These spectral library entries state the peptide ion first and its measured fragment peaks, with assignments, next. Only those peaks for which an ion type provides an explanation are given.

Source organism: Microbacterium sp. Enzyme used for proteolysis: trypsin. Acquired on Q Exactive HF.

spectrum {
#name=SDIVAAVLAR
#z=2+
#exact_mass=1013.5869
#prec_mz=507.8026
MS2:
'72.0814' '32' "imm. V"
'86.0971' '100' "imm. L/I"
'143.1184' '28' "int. VA-CO"
'171.1135' '15' "int. VA"
'175.1200' '13' "y1"
'203.0664' '5' "b2"
'316.1503' '15' "b3"
'458.3110' '4' "y4"
'529.3514' '7' "y5"
'600.3875' '25' "y6"
'699.4562' '16' "y7"
}
Match confidence: confident

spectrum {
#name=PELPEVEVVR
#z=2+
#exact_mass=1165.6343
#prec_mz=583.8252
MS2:
'84.0452' '9' "imm. E-H2O"
'86.0972' '70' "imm. L/I"
'102.0558' '16' "imm. E"
'112.0877' '2' "imm. R-NH3"
'175.1195' '19' "y1"
'199.1081' '33' "a2"
'215.1395' '5' "int. EL-CO"
'227.1031' '100' "b2"
'243.1339' '2' "int. EL"
'274.1888' '2' "y2"
'340.1872' '18' "b3"
'373.2565' '3' "y3"
'455.2122' '2' "int. PEVE"
'601.3704' '9' "y5"
'730.4056' '3' "y6"
'810.4277' '2' "y7-NH3"
'827.4658' '80' "y7"
'940.5516' '19' "y8"
'1069.5890' '8' "y9"
}
Match confidence: confident

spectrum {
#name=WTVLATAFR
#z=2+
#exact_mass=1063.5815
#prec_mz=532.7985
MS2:
'74.0607' '10' "imm. T"
'86.0970' '100' "imm. L/I"
'120.0808' '13' "imm. F"
'159.0915' '43' "imm. W"
'175.1184' '30' "y1"
'270.1224' '14' "b2-H2O"
'494.2712' '10' "y4"
'565.3132' '35' "y5"
'678.3929' '33' "y6"
'777.4619' '16' "y7"
'878.5075' '12' "y8"
}
Match confidence: confident